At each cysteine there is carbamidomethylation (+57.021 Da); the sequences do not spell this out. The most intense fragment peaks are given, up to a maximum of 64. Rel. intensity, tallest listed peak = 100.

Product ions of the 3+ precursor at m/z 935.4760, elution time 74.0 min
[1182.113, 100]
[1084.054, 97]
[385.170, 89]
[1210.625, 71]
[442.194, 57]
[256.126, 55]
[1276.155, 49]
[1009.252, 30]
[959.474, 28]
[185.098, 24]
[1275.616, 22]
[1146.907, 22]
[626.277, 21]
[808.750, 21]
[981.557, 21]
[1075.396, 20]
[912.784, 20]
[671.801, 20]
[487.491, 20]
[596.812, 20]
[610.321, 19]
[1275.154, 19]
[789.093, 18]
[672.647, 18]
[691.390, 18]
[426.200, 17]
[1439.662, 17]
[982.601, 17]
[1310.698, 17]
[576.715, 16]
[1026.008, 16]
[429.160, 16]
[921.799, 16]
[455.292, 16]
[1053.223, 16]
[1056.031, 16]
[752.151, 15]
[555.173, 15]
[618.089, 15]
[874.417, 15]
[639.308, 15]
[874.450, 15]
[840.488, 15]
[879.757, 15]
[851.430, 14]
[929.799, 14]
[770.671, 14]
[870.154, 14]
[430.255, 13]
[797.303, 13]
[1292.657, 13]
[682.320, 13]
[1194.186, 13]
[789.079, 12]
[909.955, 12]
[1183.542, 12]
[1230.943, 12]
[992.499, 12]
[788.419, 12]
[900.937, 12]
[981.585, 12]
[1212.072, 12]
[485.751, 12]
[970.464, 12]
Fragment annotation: b3 = 256.126, b4 = 385.170, int(PVGDG) = 426.200, b5 = 442.194, y11(2+) = 691.390, prec-NH3(3+) = 929.799, y8 = 981.557, y18(2+) = 1084.054, y20(2+) = 1182.113, y21(2+) = 1210.625, y22(2+) = 1275.154
ID: [+42.0106]-AAAEGPVGDGELWQTWLPNHVVFLR
Confidence: 90%
PTMs: acetylation on the N-terminus
Precursor mass error: -0.7 ppm
Intensity explained: 38%
Bonds covered: 6 of 24
Protein match: Nuclear pore complex protein Nup88 (NUP88, Q99567)
Protein positions: 2-26
Organism: Homo sapiens

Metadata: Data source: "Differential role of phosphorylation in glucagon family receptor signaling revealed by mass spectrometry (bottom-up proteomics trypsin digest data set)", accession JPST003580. The sample was taken from Homo sapiens. Digestion enzyme: trypsin.